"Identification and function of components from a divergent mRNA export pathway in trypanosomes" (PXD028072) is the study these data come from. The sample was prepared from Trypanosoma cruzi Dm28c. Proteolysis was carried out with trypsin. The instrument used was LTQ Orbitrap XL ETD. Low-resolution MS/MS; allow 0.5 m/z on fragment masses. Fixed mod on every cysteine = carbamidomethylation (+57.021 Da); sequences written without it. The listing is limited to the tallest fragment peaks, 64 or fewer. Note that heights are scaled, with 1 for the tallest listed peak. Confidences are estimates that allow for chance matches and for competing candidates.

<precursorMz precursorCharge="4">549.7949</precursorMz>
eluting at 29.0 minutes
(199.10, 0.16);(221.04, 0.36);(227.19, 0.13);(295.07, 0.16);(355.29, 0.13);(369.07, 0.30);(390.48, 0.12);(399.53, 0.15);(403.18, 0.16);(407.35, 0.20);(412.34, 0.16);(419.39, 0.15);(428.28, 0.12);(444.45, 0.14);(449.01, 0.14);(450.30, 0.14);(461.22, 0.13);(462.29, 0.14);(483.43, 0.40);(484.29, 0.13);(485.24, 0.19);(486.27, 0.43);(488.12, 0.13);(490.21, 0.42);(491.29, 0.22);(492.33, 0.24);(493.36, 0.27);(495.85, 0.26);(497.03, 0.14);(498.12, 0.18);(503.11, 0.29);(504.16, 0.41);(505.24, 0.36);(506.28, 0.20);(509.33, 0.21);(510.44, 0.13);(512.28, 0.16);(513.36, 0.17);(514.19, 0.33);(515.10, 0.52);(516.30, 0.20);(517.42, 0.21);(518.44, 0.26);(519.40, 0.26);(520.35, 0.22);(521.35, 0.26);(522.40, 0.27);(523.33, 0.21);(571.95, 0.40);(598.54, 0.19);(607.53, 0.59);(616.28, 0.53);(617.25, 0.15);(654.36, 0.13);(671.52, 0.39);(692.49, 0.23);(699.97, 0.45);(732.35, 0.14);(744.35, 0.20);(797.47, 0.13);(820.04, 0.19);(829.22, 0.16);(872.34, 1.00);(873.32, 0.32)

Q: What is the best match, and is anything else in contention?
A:
1. RLAAQGGGSGGAANSKPLLSGGNR: near certain, 99%

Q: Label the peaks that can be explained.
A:
607.53,y(12)++
515.10,y(17)+++ or y(10)++
699.97,y(15)++
490.21,y(5)
571.95,y(11)++
483.43,b(12)-H2O++
671.52,y(14)++
522.40,b(5)-H2O
492.33,b(12)++
692.49,b(16)++
403.18,y(4)
412.34,b(4)
829.22,y(19)++
797.47,b(18)++
654.36,b(7)
428.28,b(10)++

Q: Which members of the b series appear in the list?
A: b4, b7, b10, b12, b16 and b18.

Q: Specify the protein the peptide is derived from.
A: Putative ras-related protein RAB1A (C4B63_45g134, A0A2V2V7W0), residues 172 to 195.